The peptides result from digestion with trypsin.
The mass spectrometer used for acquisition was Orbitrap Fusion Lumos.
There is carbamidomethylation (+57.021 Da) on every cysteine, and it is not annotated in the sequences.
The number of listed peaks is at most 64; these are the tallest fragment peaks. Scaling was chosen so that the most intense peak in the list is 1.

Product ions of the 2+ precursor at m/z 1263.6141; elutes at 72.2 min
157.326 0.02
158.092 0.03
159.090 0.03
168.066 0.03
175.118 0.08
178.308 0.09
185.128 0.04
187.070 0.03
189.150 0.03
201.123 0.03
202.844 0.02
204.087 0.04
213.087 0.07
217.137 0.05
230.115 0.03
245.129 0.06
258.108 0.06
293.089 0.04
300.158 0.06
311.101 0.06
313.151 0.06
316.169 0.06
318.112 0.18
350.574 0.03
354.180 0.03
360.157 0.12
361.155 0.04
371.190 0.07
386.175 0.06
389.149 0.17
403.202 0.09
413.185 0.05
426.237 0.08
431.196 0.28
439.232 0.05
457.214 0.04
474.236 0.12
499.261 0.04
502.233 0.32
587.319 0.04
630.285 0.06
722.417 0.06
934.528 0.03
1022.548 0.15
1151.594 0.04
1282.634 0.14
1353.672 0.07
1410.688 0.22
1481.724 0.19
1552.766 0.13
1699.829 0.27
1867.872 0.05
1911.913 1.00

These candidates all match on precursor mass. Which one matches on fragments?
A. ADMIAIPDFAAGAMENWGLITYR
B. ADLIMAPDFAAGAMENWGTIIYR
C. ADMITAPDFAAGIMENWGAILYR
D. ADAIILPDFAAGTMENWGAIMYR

Option A: ADMIAIPDFAAGAMENWGLITYR.

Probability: 99%
Assignments: 1911.913 [y17], 502.233 [b5], 431.196 [b4], 1699.829 [y15], 1410.688 [y12], 1481.724 [y13], 318.112 [b3], 389.149 [int GAME], 1022.548 [y8], 1282.634 [y10], 1552.766 [y14], 474.236 [a5], 360.157 [int PDF], 403.202 [a4], 175.118 [y1], 1353.672 [y11], 213.087 [int PD], 722.417 [y6], 316.169 [int MIA], 439.232 [y3], 413.185 [b4-H2O], 185.128 [int IA], 1151.594 [y9], 187.070 [b2], 159.090 [imm(W)], 158.092 [y1-NH3]